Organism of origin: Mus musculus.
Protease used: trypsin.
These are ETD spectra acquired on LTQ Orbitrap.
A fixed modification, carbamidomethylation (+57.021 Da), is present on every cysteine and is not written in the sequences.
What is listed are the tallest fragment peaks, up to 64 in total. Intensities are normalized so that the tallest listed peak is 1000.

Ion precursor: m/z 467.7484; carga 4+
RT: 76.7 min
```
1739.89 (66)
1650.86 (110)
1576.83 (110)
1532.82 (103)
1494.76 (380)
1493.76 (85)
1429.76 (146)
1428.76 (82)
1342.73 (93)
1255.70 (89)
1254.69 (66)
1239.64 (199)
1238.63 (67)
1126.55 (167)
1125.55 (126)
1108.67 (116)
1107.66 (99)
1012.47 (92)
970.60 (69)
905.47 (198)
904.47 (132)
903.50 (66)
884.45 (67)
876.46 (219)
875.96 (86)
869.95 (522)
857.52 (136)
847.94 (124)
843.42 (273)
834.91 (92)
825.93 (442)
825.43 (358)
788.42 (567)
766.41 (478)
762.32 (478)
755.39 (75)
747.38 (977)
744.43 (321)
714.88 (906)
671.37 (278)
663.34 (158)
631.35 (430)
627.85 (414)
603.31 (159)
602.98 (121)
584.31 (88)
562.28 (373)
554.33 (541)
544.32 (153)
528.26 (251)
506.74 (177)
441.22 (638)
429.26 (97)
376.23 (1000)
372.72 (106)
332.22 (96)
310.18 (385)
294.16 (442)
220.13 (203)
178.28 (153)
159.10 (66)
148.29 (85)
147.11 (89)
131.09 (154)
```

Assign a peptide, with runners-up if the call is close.
TTRAPSLLLHM[+15.9949]SSFYK
ID confidence: secure, 99%

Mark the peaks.
131.09	z1
147.11	y1
220.13	c2
294.16	z2
310.18	y2
372.72	c7^2
376.23	c3
429.26	c8^2
441.22	z3
506.74	z8^2
528.26	z4
544.32	c5
554.33	c10^2
584.31	z15^3
627.85	c11^2
631.35	c6
663.34	z11^2
671.37	c12^2
714.88	c13^2
744.43	c7
747.38	z13^2
762.32	z6
788.42	c14^2
825.43	z14^2
825.93	z14^2 iso1
857.52	c8
869.95	c15^2
875.96	z15^2
970.60	c9
1012.47	z8
1107.66	c10
1108.67	c10 iso1
1125.55	z9
1126.55	z9+1
1238.63	z10
1239.64	z10+1
1254.69	c11
1255.70	c11 iso1
1428.76	c13
1493.76	z13
1494.76	z13+1
1650.86	z14+1